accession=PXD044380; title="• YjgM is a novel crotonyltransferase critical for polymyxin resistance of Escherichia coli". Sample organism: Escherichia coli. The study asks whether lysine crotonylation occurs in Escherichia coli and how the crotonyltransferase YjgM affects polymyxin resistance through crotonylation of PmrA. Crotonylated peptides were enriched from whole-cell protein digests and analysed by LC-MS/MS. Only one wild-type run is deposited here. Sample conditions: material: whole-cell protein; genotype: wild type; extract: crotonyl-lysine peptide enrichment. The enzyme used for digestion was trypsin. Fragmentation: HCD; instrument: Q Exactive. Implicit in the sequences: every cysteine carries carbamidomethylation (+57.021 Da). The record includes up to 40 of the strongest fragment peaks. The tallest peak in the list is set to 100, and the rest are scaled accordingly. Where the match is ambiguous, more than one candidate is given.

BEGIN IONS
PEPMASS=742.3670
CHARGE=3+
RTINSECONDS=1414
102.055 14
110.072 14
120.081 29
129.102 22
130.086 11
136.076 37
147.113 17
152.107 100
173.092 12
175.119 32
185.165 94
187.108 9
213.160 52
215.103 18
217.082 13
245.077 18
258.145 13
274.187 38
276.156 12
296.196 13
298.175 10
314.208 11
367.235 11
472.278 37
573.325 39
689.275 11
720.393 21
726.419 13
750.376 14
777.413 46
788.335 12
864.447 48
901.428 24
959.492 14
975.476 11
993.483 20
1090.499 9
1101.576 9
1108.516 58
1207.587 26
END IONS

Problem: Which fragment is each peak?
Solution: y1 +K (147.113), y2 +E (276.156), y4 +TK(cr) (573.325), y5 +F (720.393), y6 +G (777.413), y7 +S (864.447), y8 +E (993.483), y9 +D (1108.516), y10 +V (1207.587), b2 +VI (213.160), b3 +T (314.208), b5 +AS (472.278), b19++ (975.476), y1-H2O (129.102), y1-NH3 (130.086), y2-H2O (258.145), y9-H2O (1090.499), b3-H2O (296.196), b4-H2O (367.235), b10-H2O (901.428), a2 (185.165), int TA (173.092), int VD-CO (187.108), int VD (215.103), int ES (217.082), int DE (245.077), int TK(cr) (298.175), E immonium (102.055), F immonium (120.081)

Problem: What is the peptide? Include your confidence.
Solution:
1. VITASDSSGTVVDESGFTK(cr)EK (prob. 99%)

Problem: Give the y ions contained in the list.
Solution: y1, y2, y4, y5, y6, y7, y8, y9 and y10.